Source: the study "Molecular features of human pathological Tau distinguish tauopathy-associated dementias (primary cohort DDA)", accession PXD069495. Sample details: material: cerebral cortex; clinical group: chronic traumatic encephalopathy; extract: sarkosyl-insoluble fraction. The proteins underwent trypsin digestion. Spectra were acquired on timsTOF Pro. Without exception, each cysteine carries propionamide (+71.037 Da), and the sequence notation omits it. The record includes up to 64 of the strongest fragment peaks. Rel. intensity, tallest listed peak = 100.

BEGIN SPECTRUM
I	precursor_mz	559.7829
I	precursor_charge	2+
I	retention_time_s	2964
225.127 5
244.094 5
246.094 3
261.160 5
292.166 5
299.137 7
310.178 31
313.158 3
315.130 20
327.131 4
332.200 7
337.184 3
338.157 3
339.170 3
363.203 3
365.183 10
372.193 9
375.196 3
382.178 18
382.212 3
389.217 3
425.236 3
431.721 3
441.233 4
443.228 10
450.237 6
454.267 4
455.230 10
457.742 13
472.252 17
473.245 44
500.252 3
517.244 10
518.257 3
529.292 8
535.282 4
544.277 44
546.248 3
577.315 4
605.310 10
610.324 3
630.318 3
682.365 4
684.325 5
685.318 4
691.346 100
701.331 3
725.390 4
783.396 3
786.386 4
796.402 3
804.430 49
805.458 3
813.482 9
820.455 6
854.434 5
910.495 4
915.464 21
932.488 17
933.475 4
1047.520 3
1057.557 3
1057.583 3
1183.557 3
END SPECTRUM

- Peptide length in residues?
  A total of 9 residues.

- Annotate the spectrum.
  y2 +YK = 310.178, y3 +Y = 473.245, y4 +A = 544.277, y5 +F = 691.346, y6 +I = 804.430, y7 +Q = 932.488, y8 +D = 1047.520, b3 +ADQ = 315.130, y2-H2O = 292.166, y3-H2O = 455.230, y7-NH3 = 915.464, int DQ = 244.094, int IF = 261.160, int IFA = 332.200, int FAY = 382.178, int QIF = 389.217

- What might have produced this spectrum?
  ADQIFAYYK
Reliability: almost certain, 99%
Not ruled out: none close

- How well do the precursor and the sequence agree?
  m/z calculated: 559.7795. Resulting error: +6.1 ppm.